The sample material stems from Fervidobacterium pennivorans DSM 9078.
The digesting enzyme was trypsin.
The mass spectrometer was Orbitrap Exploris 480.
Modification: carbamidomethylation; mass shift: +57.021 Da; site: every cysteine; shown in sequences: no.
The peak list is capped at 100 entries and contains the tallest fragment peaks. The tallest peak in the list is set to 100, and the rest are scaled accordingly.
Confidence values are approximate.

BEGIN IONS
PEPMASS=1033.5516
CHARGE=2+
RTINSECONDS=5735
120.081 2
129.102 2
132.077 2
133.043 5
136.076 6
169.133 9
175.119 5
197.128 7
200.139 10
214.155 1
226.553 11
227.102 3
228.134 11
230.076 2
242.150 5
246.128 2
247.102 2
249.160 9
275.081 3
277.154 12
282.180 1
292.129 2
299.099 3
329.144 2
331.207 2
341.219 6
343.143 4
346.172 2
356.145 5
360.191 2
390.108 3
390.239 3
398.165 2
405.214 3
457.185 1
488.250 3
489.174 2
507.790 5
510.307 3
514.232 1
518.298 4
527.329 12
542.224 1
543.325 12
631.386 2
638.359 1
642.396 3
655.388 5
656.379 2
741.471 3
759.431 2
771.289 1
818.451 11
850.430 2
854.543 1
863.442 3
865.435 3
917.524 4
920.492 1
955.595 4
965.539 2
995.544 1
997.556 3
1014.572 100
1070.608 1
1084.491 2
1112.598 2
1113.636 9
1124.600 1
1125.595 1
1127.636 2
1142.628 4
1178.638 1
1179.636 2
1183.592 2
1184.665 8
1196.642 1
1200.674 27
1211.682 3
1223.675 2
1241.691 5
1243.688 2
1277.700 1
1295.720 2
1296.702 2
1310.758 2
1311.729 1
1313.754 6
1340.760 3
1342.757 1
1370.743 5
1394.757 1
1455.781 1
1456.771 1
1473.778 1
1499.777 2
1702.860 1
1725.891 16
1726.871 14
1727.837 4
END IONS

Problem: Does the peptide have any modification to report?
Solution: Negative.

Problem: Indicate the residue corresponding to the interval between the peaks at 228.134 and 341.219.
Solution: Peak-to-peak difference 113.085; matches leucine or isoleucine (L/I), residue mass 113.084.

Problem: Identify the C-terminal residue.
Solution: The residue is arginine (R).

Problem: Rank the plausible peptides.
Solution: NLIPEEWGGDTIVVPISAR
Posterior probability: 99%

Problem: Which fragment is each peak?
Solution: y1 (175.12) | a2 (200.14) | b2 (228.13) | b3 (341.22) | y5 (543.33) | y6 (642.40) | y7 (741.47) | y8 (854.54) | y16^2 (863.44) | y9 (955.60) | y10 (1070.61) | y11 (1127.64) | y12 (1184.67) | y13 (1370.74) | y14 (1499.78) | y16 (1725.89)

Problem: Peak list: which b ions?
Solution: b2 and b3.